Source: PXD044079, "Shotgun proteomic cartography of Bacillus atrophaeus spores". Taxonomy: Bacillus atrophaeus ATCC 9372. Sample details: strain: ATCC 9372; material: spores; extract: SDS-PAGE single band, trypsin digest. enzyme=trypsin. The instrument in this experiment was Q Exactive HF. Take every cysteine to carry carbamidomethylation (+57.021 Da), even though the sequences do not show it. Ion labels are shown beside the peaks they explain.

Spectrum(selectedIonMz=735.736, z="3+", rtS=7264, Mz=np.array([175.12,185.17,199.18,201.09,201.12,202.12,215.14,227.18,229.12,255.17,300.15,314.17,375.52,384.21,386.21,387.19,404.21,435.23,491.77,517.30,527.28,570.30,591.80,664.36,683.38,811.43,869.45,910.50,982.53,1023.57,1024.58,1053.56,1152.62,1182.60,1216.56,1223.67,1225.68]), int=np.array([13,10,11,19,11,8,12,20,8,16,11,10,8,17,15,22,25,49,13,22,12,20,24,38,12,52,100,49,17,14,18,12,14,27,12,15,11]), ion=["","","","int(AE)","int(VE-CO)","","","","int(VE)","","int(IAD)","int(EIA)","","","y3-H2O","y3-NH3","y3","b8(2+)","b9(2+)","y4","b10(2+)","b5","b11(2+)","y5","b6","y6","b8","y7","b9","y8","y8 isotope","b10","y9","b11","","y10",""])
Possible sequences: {"QRGVEIADIAELVFFLQEK": "secure"}
Elemental formula: C101H161N25O30
Backbone bonds with an ion: 11 of 18
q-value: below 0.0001
Species: Bacillus atrophaeus
Observed mass: 2204.186 Da